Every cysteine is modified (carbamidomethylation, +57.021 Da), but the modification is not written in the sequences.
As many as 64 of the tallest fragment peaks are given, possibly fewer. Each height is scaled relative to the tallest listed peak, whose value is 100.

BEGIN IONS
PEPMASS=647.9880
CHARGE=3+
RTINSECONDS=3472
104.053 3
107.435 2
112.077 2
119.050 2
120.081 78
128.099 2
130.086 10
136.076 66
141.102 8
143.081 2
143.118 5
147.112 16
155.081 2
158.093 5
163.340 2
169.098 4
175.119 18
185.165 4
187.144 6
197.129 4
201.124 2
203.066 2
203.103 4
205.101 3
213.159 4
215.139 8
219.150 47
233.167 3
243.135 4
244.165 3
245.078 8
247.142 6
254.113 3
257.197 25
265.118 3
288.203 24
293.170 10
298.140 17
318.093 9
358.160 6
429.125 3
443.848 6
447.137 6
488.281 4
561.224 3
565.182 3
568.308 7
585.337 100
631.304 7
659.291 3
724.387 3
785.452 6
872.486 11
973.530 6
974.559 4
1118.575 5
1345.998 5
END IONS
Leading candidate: FVSDDELYTSTVPAEIR (prob. 99%)
PTMs: none | Elemental formula: C86H132N20O31 | Calculated mass: 1940.9367 Da | Share of listed intensity explained: 77% | Bond coverage: 8 of 16 | Protein match: BMP family ABC transporter substrate-binding protein (tpn, A0A0B7GZX0) | Protein positions: 305-321 | Neutral mass: 1940.942 Da
Fragment assignments:
175.119: y1
288.203: y2
488.281: y4
585.337: y5
293.170: y5++
785.452: y7
872.486: y8
973.530: y9
247.142: b2
158.093: y1-NH3
568.308: y5-NH3
1118.575: y10-H2O
219.150: a2
141.102: int(PA-CO)
169.098: int(PA)
197.129: int(VP)
201.124: int(TV)
203.066: int(SD)
215.139: int(EL-CO)
243.135: int(EL)
245.078: int(DE)
265.118: int(YT)
298.140: int(PAE)
318.093: int(SDD)
358.160: int(DEL)
447.137: int(SDDE)
120.081: immonium F
136.076: immonium Y

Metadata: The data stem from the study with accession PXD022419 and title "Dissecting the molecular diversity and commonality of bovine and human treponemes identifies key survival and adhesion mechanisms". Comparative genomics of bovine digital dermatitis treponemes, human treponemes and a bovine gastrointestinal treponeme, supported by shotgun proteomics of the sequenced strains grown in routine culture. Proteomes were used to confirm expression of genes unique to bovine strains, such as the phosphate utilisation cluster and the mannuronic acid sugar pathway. The sample: material: cell pellet. Proteolysis: trypsin. Measurements were performed with Q Exactive as the instrument.